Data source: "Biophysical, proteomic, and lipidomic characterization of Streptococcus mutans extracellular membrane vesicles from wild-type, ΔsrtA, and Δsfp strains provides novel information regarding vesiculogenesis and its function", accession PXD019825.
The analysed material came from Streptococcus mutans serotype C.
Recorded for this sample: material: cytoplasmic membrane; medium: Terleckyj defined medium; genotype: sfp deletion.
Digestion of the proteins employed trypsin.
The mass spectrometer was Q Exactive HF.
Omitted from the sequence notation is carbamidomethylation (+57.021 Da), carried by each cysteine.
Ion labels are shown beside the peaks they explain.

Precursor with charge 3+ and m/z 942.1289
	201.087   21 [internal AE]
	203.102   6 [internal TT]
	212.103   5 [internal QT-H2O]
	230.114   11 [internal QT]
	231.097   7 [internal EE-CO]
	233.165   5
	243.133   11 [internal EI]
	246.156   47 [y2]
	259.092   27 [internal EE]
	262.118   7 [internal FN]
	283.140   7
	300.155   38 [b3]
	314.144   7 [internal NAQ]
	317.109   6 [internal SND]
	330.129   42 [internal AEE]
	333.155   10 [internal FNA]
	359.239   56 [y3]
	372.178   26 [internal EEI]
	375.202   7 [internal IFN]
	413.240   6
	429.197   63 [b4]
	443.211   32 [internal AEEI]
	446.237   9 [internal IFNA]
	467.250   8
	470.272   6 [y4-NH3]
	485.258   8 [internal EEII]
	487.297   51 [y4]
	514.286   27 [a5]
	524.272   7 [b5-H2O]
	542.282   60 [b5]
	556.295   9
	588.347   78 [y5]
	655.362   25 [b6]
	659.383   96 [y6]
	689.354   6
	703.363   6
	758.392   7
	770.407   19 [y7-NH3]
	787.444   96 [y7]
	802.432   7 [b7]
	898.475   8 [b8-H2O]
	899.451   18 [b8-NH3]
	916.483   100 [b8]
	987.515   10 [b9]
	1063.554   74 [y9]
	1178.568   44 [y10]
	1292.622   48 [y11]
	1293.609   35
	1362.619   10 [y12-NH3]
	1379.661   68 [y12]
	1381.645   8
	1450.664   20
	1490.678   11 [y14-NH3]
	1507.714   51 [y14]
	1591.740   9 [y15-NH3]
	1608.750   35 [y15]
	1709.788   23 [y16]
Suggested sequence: VAEEIIFNAQTTGASNDFEQATQLAR
Chance of being right: 0.99
Modifications: none; Formula: C121H190N34O44; Mass error: -0.9 ppm; Explained intensity: 92%; From protein: ATP-dependent zinc metalloprotease FtsH (ftsH, A0AAX1K1F0); Residues: 508-533; Order not shown by the fragments: V1-E3, G13-A14, F18-E19, A25-R26